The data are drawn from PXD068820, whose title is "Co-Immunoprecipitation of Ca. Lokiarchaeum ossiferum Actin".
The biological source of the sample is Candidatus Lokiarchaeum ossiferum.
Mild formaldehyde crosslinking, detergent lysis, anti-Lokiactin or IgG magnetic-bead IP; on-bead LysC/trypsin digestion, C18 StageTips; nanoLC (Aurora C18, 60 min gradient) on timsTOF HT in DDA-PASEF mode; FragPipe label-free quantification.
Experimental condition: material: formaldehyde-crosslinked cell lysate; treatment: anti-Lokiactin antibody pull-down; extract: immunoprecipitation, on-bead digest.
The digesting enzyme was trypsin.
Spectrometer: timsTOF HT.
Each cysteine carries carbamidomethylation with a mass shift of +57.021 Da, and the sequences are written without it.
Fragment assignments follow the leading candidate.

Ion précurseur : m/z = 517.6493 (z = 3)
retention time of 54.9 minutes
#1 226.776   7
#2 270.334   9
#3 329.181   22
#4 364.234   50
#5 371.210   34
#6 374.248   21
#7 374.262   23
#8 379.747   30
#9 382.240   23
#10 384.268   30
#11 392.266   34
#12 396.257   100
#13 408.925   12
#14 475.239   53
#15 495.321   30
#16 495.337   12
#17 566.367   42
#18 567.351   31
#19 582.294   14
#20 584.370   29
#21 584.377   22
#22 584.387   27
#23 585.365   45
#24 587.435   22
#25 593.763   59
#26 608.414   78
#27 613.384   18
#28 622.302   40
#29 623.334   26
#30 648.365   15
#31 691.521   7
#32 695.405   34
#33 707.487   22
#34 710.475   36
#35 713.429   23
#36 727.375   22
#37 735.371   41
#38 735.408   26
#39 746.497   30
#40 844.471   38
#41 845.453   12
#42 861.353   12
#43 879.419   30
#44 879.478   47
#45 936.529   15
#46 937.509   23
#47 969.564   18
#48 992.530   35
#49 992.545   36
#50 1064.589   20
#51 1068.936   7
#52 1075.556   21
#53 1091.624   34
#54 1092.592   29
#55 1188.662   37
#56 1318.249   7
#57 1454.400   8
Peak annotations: {"y4": 374.248, "y6 +PL": 584.377, "y7 +E": 713.429, "y8 +M": 844.471, "b4": 396.257, "b5 +V": 495.337, "b6 +I": 608.414, "b7 +V": 707.487, "y6-17": 567.351, "y7-18": 695.405}
Peptide call: KGIPVIVMEPLLGGK [very likely]
Mods: none; Elemental formula: C72H127N17O18S; Theoretical neutral mass: 1549.9266 Da; Error: -0.3 ppm; Share of listed intensity explained: 23%; Backbone bonds with an ion: 7 of 14; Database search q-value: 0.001; Neutral mass: 1549.926 Da; Residues whose order the peaks leave open: K1-P4, P10-L11, L12-K15